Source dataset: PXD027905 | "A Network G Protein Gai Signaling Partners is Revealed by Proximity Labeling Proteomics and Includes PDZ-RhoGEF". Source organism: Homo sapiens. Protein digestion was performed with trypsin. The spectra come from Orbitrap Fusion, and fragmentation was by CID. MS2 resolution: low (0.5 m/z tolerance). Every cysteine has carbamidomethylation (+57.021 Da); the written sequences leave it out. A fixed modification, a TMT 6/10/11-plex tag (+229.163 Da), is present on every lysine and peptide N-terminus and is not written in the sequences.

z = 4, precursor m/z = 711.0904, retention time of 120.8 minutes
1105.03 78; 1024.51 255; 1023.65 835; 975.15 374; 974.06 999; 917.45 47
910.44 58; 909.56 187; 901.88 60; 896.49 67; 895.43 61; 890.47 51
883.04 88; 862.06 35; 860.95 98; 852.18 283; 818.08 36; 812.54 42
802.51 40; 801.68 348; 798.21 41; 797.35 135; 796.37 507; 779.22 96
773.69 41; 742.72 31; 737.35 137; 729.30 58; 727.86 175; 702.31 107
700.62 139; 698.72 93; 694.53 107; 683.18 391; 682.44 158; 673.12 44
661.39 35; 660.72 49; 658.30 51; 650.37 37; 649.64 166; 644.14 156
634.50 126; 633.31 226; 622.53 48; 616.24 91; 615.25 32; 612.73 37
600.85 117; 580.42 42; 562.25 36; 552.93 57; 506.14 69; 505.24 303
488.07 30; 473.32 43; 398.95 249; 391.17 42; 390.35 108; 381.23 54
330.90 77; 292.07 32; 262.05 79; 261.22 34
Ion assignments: 505.24 y4, 633.31 y5, 796.37 y6, 398.95 y6(2+), 895.43 y7, 1024.51 y8, 694.53 y11(2+), 727.86 b12(2+), 801.68 b13(2+), 852.18 b14(2+), 909.56 b15(2+), 974.06 b16(2+), 1023.65 b17(2+), 1105.03 b18(2+), 615.25 y5-H2O, 616.24 y5-NH3, 506.14 y4 13C, 797.35 y6 13C
Top candidate: SLLTEADAGHTEFTDEVYQNESR
Estimated confidence: 0.99
PTMs: only the fixed ones
Elemental formula: C118[13C]4H186N31[15N]O46
Theoretical neutral mass: 2840.3304 Da
Precursor error: +0.8 ppm
Share of listed intensity explained: 57%
Cleavages seen: 8 of 22
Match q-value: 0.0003
Neutral mass: 2840.332 Da
Residues the ladder does not order: S1-E12, N20-R23